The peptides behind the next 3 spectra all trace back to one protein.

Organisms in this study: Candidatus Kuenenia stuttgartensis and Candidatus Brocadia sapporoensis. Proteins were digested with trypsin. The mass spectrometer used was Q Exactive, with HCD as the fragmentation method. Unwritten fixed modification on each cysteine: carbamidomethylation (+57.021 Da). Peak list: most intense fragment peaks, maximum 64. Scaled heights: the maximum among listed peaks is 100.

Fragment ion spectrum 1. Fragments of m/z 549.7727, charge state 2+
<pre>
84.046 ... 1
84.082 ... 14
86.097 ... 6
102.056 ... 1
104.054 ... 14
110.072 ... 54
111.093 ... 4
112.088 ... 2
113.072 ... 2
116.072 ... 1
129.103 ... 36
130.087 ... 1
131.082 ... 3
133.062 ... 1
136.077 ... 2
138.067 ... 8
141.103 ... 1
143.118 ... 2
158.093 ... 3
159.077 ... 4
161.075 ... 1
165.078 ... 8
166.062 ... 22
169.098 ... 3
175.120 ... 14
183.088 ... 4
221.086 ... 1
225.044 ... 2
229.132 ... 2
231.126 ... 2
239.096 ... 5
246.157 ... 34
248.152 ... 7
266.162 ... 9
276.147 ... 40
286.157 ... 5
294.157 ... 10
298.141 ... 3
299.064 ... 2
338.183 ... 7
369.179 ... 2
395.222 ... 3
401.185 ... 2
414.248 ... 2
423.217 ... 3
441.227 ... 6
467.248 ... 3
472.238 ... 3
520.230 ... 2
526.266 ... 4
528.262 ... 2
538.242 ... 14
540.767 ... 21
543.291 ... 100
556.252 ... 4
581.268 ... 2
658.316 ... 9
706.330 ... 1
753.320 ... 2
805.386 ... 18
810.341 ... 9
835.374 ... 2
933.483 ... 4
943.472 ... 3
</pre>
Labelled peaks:
- 84.046: imm(E-H2O)
- 84.082: imm(K-NH3)
- 102.056: imm(E)
- 110.072: imm(H)
- 112.088: imm(R-NH3)
- 138.067: a1
- 141.103: int PA-CO
- 158.093: y1-NH3
- 166.062: b1
- 169.098: int PA
- 175.120: y1
- 229.132: y2-NH3
- 246.157: y2
- 266.162: a2
- 276.147: b2-H2O
- 294.157: b2
- 298.141: int PAE
- 369.179: int PAEA
- 423.217: b3-H2O
- 441.227: b3
- 467.248: y8++
- 526.266: y5-NH3
- 528.262: a4
- 538.242: b4-H2O
- 540.767: parent-H2O++
- 543.291: y5
- 556.252: b4
- 658.316: y6
- 706.330: b6-H2O
- 805.386: y7
- 835.374: b7-H2O
- 933.483: y8
Hits:
1. [+27.9949]-HKFDPAEAR, probability 90%

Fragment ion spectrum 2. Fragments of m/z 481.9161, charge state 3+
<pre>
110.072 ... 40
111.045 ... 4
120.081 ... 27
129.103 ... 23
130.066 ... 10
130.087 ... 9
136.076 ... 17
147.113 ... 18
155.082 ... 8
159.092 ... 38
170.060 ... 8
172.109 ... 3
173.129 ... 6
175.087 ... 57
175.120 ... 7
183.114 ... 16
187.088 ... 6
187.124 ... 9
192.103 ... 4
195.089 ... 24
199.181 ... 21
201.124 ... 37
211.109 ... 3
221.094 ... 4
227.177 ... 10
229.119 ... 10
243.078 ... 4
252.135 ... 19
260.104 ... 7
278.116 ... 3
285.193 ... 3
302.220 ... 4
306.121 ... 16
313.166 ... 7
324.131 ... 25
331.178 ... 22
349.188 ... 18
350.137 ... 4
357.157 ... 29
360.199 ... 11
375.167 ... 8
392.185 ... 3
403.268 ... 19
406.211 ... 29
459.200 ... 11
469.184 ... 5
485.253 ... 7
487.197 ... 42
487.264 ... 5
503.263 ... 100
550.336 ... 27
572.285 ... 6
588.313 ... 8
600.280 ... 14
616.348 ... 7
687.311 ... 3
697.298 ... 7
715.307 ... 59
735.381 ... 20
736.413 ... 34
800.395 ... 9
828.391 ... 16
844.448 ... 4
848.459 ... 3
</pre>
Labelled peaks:
- 110.072: imm(H)
- 129.103: y1-H2O
- 130.087: y1-NH3
- 136.076: imm(Y)
- 147.113: y1
- 155.082: int PG
- 159.092: imm(W)
- 195.089: b2
- 199.181: int LL-CO
- 201.124: int LD-CO
- 227.177: int LL
- 229.119: int LD
- 252.135: y4++
- 260.104: int GW[+15.9949]
- 306.121: b3-H2O
- 324.131: b3
- 331.178: y2-H2O
- 349.188: y2
- 350.137: int GEY
- 357.157: int PGW[+15.9949]
- 392.185: int YLD
- 406.211: y3
- 459.200: a4
- 469.184: b4-H2O
- 485.253: y4-H2O
- 487.197: b4
- 503.263: y4
- 572.285: a5
- 600.280: b5
- 616.348: y5
- 687.311: a6
- 697.298: b6-H2O
- 715.307: b6
- 800.395: a7
- 828.391: b7
Hits:
1. HGEYLDLLPGW[+15.9949]K, probability 90%

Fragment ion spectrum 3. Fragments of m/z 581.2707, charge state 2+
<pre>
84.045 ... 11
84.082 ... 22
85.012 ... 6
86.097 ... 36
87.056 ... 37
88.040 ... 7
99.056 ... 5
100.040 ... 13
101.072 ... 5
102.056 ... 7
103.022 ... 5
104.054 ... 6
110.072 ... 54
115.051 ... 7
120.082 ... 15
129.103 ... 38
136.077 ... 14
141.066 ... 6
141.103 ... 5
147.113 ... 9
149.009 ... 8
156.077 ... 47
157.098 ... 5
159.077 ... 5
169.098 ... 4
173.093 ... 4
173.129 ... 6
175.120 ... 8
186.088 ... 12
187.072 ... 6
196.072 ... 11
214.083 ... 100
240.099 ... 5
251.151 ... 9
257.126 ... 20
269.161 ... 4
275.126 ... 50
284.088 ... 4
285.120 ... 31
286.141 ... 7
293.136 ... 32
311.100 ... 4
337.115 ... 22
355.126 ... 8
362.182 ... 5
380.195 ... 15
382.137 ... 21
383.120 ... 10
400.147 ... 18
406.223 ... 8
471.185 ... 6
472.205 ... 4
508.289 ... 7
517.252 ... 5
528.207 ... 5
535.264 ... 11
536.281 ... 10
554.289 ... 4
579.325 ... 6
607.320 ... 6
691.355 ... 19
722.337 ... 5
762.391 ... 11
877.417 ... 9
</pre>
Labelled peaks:
- 84.045: imm(E-H2O)
- 86.097: imm(L/I)
- 87.056: imm(N)
- 88.040: imm(D)
- 100.040: b1
- 102.056: imm(E)
- 110.072: imm(H)
- 129.103: int GV-CO
- 156.077: y1
- 157.098: int GV
- 159.077: int AD-CO
- 186.088: a2
- 187.072: int AD
- 196.072: b2-H2O
- 214.083: b2
- 251.151: int IH
- 257.126: a3
- 275.126: y2-H2O
- 285.120: b3
- 286.141: int GVE
- 293.136: y2
- 362.182: int EIH-H2O
- 380.195: int EIH
- 382.137: b4-H2O
- 383.120: b4-NH3
- 400.147: b4
- 406.223: y3
- 471.185: b5
- 517.252: y4-H2O
- 528.207: b6
- 535.264: y4
- 691.355: y6
- 762.391: y7
- 877.417: y8
Hits:
1. [+27.9949]-ANADAGVEIHH, probability 85%

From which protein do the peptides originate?
Hydroxylamine oxidoreductase (hao, Q1PX48, Kuenenia stuttgartiensis).

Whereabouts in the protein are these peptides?
HKFDPAEAR (241-249), HGEYLDLLPGWK (495-506), ANADAGVEIHH (526-536).

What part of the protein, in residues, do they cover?
32 out of 536 residues (6%).